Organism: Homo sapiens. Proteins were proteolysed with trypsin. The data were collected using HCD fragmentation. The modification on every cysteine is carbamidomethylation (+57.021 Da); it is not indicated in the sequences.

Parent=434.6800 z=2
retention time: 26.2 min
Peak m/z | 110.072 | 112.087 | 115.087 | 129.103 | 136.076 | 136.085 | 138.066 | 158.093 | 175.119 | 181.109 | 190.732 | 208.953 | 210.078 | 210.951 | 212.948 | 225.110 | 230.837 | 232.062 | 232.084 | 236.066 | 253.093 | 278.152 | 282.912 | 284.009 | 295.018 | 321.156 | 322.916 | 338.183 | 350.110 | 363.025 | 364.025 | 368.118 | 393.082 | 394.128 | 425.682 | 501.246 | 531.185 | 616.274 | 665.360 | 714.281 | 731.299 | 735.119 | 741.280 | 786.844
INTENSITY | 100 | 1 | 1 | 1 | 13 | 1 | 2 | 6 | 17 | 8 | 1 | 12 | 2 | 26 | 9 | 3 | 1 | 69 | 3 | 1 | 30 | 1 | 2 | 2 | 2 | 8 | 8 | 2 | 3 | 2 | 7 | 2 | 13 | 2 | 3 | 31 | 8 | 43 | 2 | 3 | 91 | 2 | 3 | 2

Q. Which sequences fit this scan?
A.
1) HDDYYR, probability 0.90

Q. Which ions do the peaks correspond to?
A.
y1: 175.119
y2: 338.183
y3: 501.246
y4: 616.274
y5: 731.299
b2: 253.093
b3: 368.118
b4: 531.185
y1-17: 158.093
y2-17: 321.156
b3-18: 350.110
parent-18^2+: 425.682
Imm-H: 110.072
Imm-R-17: 112.087
Imm-Y: 136.076

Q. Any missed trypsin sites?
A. No site was missed.

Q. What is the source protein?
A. Cleavage and polyadenylation specificity factor subunit 6 (CPSF6, Q16630), residues 517 to 522.